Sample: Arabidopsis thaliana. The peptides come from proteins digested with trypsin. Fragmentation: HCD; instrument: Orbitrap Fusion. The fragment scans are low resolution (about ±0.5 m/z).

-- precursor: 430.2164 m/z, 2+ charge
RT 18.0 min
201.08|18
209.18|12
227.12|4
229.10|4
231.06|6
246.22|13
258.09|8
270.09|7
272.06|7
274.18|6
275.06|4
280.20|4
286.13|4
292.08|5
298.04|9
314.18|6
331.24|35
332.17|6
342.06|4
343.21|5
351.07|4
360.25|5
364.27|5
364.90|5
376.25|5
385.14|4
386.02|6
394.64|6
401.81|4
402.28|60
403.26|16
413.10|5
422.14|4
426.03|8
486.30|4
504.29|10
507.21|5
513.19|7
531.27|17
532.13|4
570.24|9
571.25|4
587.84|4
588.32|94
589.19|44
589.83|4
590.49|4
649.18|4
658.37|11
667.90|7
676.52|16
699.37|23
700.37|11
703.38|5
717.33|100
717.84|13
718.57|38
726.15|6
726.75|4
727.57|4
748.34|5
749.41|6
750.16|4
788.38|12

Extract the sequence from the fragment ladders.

The precursor has m/z 430.2164 and charge 2+, which gives a neutral mass of 858.418 Da.

y ions, from the C-terminus, starting at water plus a proton (19.018):
y2 274.18: +255.16 = maybe R + V; order not shown
y3 331.24: +57.06 = G
y4 402.28: +71.04 = A
y5 531.27: +128.99 = E
y6 588.32: +57.05 = G
y7 717.33: +129.01 = E
y8 788.38: +71.05 = A
Taking the last y ion from MH+ leaves 71.05 = A

From these steps alone: AAEGEAG[255.16 Da].

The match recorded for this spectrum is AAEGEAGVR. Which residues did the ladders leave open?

VR weighs 255.170, for the gap of 255.16.
Peptide mass: 858.420 Da (calculated).

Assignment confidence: firm, 99%
Fragment annotation: 274.18 is y(2), 331.24 is y(3), 402.28 is y(4), 531.27 is y(5), 588.32 is y(6), 717.33 is y(7), 788.38 is y(8), 272.06 is b(3), 314.18 is y(3)-NH3, 570.24 is y(6)-H2O, 699.37 is y(7)-H2O, 403.26 is y(4) M+1, 532.13 is y(5) M+1, 589.19 is y(6) M+1